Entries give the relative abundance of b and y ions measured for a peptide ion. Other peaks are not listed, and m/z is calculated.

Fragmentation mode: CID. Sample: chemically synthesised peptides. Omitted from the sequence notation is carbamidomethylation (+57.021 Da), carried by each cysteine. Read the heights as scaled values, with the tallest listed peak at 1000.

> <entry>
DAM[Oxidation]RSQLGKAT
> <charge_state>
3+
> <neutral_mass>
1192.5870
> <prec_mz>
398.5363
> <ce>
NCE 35
# m/e|rel. int.|ion
705.298|119|b6
704.394|24|y7
617.362|71|y6
577.240|60|b5
539.787|24|y10++
537.772|155|b10++
504.269|786|y9++
502.253|24|b9++
490.208|274|b4
489.303|1000|y5
430.751|167|y8++
409.695|393|b7++
376.219|893|y4
353.153|810|b6++
334.107|36|b3
319.198|12|y3
309.184|60|y6++
289.124|167|b5++
245.608|167|b4++
191.103|12|y2
187.071|179|b2
120.066|24|y1

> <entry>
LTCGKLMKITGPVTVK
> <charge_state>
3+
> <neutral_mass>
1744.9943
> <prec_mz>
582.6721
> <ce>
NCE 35
# m/e|rel. int.|ion
942.598|20|y9
932.506|120|b8
816.962|300|y15++
814.503|240|y8
804.411|90|b7
800.452|80|b15++
766.439|1000|y14++
750.917|40|b14++
701.419|530|y7
700.394|60|b13++
686.423|200|y13++
673.370|40|b6
657.913|30|y12++
650.859|20|b12++
602.333|40|b11++
600.372|240|y6
593.865|30|y11++
573.822|280|b10++
560.286|90|b5
543.350|110|y5
537.323|50|y10++
523.298|300|b9++
471.803|80|y9++
466.756|130|b8++
407.755|60|y8++
402.709|10|b7++
375.170|20|b3
351.213|20|y7++
347.229|30|y3
300.689|10|y6++
246.181|20|y2
215.139|70|b2

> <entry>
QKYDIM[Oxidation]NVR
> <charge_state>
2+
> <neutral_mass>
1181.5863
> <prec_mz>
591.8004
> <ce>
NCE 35
# m/e|rel. int.|ion
1054.535|20|y8
1008.482|50|b8
926.440|1000|y7
909.413|20|b7
795.371|10|b6
763.377|400|y6
648.350|460|y5
535.266|400|y4
527.771|130|y8++
504.745|20|b8++
463.724|70|y7++
455.210|10|b7++
420.224|110|b3
398.189|20|b6++
388.230|130|y3
382.192|10|y6++
274.187|60|y2
257.161|20|b2
175.119|60|y1

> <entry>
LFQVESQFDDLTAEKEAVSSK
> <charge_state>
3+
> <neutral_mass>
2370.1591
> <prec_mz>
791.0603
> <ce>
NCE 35
# m/e|rel. int.|ion
1129.545|40|y20++
1069.518|20|b19++
1056.011|710|y19++
1049.547|30|y10
1026.002|20|b18++
991.981|1000|y18++
979.488|10|b8
948.500|10|y9
942.447|880|y17++
877.926|730|y16++
834.410|150|y15++
832.420|30|b7
770.380|310|y14++
748.420|50|y7
704.361|540|b6
696.846|100|y13++
639.333|30|y12++
620.325|40|y6
617.329|100|b5
581.819|20|y11++
525.277|20|y10++
491.282|10|y5
488.287|100|b4
389.218|160|b3
261.160|60|b2

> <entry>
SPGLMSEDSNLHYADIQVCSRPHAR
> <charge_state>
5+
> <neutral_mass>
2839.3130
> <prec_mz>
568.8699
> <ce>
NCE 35
# m/e|rel. int.|ion
979.452|20|b18++
929.917|240|b17++
867.076|110|y22+++
865.888|330|b16++
829.382|70|y21+++
817.340|50|b8
809.346|1000|b15++
787.691|30|b21+++
785.701|270|y20+++
756.691|140|y19+++
751.833|50|b14++
716.314|30|b13++
705.357|20|y12++
702.313|40|b7
675.334|190|y17+++
669.838|60|y11++
646.323|70|y16+++
634.782|20|b12++
612.325|30|y10++
608.309|40|y15+++
555.783|440|y9++
524.928|30|y13+++
491.754|820|y8++
486.238|80|b5
480.268|20|y4
470.574|10|y12+++
442.219|480|y7++
408.552|90|y10+++
370.858|70|y9+++
362.204|80|y6++
355.198|50|b4
328.172|70|y8+++
295.149|20|y7+++
242.114|30|b3